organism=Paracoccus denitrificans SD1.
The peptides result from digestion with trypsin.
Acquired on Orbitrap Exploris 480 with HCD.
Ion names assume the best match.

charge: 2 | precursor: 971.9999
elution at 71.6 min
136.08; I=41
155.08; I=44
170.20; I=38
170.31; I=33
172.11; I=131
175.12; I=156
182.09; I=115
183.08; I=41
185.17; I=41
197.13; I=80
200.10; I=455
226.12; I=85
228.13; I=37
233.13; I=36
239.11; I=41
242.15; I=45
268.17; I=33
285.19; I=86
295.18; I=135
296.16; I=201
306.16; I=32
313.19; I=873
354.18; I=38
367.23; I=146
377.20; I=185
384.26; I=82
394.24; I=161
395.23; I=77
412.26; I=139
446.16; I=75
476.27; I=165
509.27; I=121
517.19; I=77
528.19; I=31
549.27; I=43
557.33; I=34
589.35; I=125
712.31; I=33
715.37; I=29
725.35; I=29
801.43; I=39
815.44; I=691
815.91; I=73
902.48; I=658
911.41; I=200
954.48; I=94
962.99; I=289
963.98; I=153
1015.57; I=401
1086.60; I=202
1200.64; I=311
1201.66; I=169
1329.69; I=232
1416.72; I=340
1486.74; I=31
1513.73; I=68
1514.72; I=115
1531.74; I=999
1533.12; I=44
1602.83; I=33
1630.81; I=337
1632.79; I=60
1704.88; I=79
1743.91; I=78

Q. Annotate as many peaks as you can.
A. 172.11 (a2), 175.12 (y1), 182.09 (b2-18), 183.08 (b2-17), 200.10 (b2), 285.19 (a3), 295.18 (b3-18), 296.16 (b3-17), 306.16 (y2), 313.19 (b3), 377.20 (y3), 384.26 (a4), 394.24 (b4-18), 395.23 (b4-17), 412.26 (b4), 446.16 (internal N(deam)SEN), 476.27 (y4), 509.27 (b5-18), 589.35 (y5), 725.35 (b7-18), 815.44 (y7), 815.91 (y15^2), 902.48 (y8), 911.41 (b9-17), 962.99 (prec-18^2), 1015.57 (y9), 1086.60 (y10), 1200.64 (y11), 1329.69 (y12), 1416.72 (y13), 1513.73 (y14-18), 1514.72 (y14-17), 1531.74 (y14), 1630.81 (y15), 1743.91 (y16)

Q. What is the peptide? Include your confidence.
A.
#1 QALVN(deam)SENALSPEIVAMR: very strong, 99%

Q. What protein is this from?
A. Band 7 protein (Pden_4673, A1BB40), residues 428 to 445.